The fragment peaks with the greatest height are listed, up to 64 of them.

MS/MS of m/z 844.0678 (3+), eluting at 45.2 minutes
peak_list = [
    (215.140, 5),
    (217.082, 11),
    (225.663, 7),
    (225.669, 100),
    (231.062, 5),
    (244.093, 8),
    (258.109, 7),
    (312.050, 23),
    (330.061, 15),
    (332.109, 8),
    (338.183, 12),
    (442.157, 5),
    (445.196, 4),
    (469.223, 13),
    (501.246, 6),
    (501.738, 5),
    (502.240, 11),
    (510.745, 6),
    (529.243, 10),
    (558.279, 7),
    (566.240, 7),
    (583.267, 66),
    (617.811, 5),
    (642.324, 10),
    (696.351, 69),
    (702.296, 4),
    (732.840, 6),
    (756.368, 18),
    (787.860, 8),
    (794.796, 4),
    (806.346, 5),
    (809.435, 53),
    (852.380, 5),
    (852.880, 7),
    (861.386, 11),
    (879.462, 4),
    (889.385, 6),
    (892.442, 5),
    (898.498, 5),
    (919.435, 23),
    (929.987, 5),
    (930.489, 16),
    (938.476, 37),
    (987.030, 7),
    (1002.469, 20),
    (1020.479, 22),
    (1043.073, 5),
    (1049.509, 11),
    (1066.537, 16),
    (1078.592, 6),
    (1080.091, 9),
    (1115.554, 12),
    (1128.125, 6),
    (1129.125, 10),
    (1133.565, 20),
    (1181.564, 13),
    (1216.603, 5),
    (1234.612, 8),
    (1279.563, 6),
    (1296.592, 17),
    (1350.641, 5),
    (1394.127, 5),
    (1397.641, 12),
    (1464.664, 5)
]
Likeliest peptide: LYDHLNYTLTDDQELINMYR - 99%
PTMs: none; Formula: C112H168N28O37S; Calculated monoisotopic mass: 2529.1846 Da; Bond coverage: 15 of 19; Residues the ladder does not order: L1-H4, Y19-R20
Peak assignments:
- 215.140: int TL
- 217.082: int TD
- 231.062: int DD
- 244.093: int DQ
- 258.109: int QE
- 332.109: int TDD
- 338.183: y2
- 445.196: int LTDD
- 469.223: y3
- 501.246: a4
- 501.738: b8-H2O++
- 510.745: b8++
- 529.243: b4
- 558.279: b9-H2O++
- 566.240: y4-NH3
- 583.267: y4
- 617.811: b10++
- 642.324: b5
- 696.351: y5
- 732.840: b12++
- 756.368: b6
- 787.860: b13-H2O++
- 809.435: y6
- 852.380: b14-H2O++
- 852.880: b14-NH3++
- 861.386: b14++
- 919.435: b7
- 938.476: y7
- 1002.469: b8-H2O
- 1020.479: b8
- 1049.509: y8-NH3
- 1066.537: y8
- 1115.554: b9-H2O
- 1133.565: b9
- 1181.564: y9
- 1216.603: b10-H2O
- 1234.612: b10
- 1279.563: y10-NH3
- 1296.592: y10
- 1397.641: y11
- 1464.664: b12

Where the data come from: Digestion was done with trypsin. Mass spectrometer: Orbitrap Exploris 480. Fragmentation method: HCD.